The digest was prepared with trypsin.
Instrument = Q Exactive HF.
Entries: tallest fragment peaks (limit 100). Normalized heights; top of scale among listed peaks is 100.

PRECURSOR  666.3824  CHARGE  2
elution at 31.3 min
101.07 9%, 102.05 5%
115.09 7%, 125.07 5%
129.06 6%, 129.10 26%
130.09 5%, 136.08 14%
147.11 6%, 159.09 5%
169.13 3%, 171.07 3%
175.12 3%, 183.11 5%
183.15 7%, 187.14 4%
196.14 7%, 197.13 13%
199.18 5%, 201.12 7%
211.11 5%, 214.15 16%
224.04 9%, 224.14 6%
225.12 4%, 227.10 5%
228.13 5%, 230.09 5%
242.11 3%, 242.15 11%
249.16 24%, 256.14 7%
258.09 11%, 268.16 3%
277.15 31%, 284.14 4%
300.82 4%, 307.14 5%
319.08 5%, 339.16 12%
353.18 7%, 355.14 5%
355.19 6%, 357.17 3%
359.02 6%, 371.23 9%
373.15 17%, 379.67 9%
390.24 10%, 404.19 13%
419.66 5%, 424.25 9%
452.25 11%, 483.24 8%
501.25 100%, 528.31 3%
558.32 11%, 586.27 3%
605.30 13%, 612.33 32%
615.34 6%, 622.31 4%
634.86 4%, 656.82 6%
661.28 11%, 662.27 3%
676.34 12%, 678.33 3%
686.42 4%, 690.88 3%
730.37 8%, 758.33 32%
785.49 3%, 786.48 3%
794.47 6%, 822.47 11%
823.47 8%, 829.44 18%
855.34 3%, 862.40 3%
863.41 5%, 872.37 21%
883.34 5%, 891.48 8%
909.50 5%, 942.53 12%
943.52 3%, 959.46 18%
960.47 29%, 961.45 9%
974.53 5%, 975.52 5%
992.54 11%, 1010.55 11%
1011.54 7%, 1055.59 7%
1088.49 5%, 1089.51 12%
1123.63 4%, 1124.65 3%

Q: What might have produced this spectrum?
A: LYLIVDKENPK
Confidence: 0.99
Alternative assignments: none

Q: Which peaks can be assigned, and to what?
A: y1 (147.11), y5 (615.34), y6 (730.37), y7 (829.44), y9 2+ (528.31), b2 (277.15), b3 (390.24), y1-H2O (129.10), y1-NH3 (130.09), y6-NH3 2+ (357.17), a2 (249.16), E immonium (102.05), Y immonium (136.08)